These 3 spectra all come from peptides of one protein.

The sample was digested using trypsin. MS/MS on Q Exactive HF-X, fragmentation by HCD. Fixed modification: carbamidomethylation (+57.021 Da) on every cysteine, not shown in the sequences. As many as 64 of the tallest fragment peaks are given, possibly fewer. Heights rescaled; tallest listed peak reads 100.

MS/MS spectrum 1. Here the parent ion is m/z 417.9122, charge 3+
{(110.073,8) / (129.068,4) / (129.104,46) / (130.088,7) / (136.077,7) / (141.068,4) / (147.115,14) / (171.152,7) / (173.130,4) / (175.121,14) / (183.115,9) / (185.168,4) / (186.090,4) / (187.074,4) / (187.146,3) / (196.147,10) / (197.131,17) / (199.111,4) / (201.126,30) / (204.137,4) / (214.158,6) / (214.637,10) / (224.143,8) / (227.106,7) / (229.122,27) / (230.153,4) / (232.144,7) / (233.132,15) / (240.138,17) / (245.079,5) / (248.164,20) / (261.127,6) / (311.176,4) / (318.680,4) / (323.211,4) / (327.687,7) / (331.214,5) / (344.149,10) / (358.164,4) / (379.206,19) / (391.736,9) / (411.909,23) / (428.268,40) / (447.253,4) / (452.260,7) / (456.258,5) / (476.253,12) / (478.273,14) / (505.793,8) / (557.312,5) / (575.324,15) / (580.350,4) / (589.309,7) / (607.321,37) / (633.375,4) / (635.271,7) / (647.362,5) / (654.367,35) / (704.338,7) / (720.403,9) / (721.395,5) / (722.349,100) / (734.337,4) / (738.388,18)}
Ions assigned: y1 = 175.121, a2 = 214.158, y4++ = 214.637, b2-H2O = 224.143, y2 = 232.144, y6-H2O++ = 318.680, b3-H2O = 323.211, y6++ = 327.687, y3 = 331.214, y7++ = 391.736, precursor-H2O+++ = 411.909, y4 = 428.268, y8-H2O++ = 447.253, b4-H2O = 452.260, y8++ = 456.258, y9++ = 505.793, y5 = 557.312, b5-H2O = 580.350, y6 = 654.367
Putative peptide: QLVEKPEPVGR
Chance of being right: 0.99

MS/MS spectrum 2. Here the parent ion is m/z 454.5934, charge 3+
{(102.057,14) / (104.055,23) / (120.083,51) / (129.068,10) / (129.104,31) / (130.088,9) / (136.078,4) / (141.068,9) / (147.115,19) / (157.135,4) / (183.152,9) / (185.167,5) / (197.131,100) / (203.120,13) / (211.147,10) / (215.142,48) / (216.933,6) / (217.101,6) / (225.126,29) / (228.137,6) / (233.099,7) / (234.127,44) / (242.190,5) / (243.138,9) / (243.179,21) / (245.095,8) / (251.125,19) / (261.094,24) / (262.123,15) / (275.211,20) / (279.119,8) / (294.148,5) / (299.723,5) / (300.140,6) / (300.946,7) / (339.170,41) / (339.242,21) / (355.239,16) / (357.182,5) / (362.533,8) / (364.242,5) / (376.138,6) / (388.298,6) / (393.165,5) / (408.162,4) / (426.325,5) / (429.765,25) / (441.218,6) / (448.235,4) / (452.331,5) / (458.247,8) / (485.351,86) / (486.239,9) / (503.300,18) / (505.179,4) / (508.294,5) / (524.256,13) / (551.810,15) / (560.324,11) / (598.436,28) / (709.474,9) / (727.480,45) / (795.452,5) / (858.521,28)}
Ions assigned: a1 = 102.057, imm M = 104.055, imm F = 120.083, y1-H2O = 129.104, y1-NH3 = 130.088, y1 = 147.115, internal LP-CO = 183.152, internal LP = 211.147, a2 = 215.142, b2-H2O = 225.126, internal LN = 228.137, internal ME-CO = 233.099, internal NF-CO = 234.127, internal LK = 242.190, b2 = 243.138, y4++ = 243.179, internal FM-CO = 251.125, internal ME = 261.094, internal NF = 262.123, y2 = 275.211, internal FM = 279.119, y5++ = 299.723, b3-H2O = 339.170, internal PLK = 339.242, y6-H2O++ = 355.239, b3 = 357.182, y6++ = 364.242, y3 = 388.298, internal NFM = 393.165, internal FME = 408.162, y7++ = 429.765, internal LPLK = 452.331, y4 = 485.351, b4-H2O = 486.239, y8++ = 503.300, y9-NH3++ = 551.810, y9++ = 560.324, y5 = 598.436, y6-H2O = 709.474, y6 = 727.480, y7 = 858.521
Putative peptide: ELNFMELPLKK
Chance of being right: 0.99

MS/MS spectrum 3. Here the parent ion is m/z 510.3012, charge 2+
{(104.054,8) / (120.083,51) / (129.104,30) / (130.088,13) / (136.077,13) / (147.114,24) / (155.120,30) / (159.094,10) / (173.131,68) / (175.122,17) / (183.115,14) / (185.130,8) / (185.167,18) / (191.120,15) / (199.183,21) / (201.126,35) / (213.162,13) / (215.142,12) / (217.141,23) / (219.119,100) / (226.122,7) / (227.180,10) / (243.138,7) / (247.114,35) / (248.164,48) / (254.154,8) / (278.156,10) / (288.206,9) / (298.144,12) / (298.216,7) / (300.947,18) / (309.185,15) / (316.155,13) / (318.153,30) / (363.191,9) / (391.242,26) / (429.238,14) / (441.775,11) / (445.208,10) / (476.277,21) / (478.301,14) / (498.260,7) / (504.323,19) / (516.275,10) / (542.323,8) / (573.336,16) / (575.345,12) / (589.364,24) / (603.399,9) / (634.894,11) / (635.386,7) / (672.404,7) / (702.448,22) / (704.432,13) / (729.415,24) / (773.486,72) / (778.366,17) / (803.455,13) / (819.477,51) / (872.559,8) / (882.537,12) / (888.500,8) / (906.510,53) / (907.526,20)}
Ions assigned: imm M = 104.054, y1-H2O = 129.104, y1-NH3 = 130.088, y1 = 147.114, a2 = 173.131, b2-H2O = 183.115, b2 = 201.126, y2 = 278.156, b3-H2O = 298.144, b3 = 316.155, y3 = 391.242, internal DTVI = 429.238, b5-H2O = 498.260, y4 = 504.323, b5 = 516.275, y5 = 603.399, y7 = 819.477, y8-H2O = 888.500, y8 = 906.510
Putative peptide: LSDTVILMK
Chance of being right: 0.99
Probably co-isolated: M[Oxidation]VAILLDTK [z=2] - b2 = 247.114, y2 = 248.164, b3 = 318.153, y3 = 363.191, y4 = 476.277, y5 = 589.364, y6 = 702.448, y7 = 773.486, y8 = 872.559

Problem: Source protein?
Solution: YicC/YloC family endoribonuclease (RAK27_17130, A0AAW9K3I7, Carnobacterium maltaromaticum).

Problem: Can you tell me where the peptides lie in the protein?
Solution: ELNFMELPLKK (40-50), QLVEKPEPVGR (237-247), LSDTVILMK (272-280).

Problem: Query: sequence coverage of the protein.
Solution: They cover 11% of the protein, 31 of its 294 residues.